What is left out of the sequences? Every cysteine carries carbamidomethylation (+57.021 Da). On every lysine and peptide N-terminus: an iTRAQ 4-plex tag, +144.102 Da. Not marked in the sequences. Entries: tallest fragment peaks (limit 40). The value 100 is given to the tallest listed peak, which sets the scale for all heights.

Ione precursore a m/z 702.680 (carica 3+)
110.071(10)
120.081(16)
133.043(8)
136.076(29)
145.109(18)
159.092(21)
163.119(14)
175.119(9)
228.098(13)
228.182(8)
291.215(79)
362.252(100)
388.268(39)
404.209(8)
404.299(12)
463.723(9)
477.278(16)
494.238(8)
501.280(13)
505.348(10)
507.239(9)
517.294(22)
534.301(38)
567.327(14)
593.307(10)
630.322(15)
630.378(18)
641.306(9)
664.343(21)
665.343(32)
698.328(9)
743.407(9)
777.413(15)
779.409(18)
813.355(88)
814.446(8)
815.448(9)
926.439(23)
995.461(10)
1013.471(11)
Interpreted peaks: y1 (291.215), y3 (567.327), y5 (779.409), b2 (404.209), b3 (517.294), b4 (630.378), b5 (777.413), y4-H2O (664.343), Imm-F (120.081), Imm-C(cam) (133.043), Imm-Y (136.076), cleaved tag (145.109)
Peptide: MQLIM[+15.9949]LCYNPDFEK (prob. 99%)
Formula: C88[13C]6H148N20[15N]2O26S3
Monoisotopic mass: 2105.0239 Da
Bond coverage: 7 of 13
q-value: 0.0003
Protein match: Glutathione S-transferase Mu 1 (Gstm1, P10649)
Position in protein: 109-122
Protein's organism: Mus musculus
Stretches of unproven order: M1-Q2, L6-N9, P10-D11, F12-E13

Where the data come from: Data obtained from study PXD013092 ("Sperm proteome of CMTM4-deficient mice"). The analysed material came from Mus musculus. Sample details: material: sperm; itraq mix: Cmtm4 knockout and wild type. Protease used: trypsin. Mass spectrometer used: Q Exactive.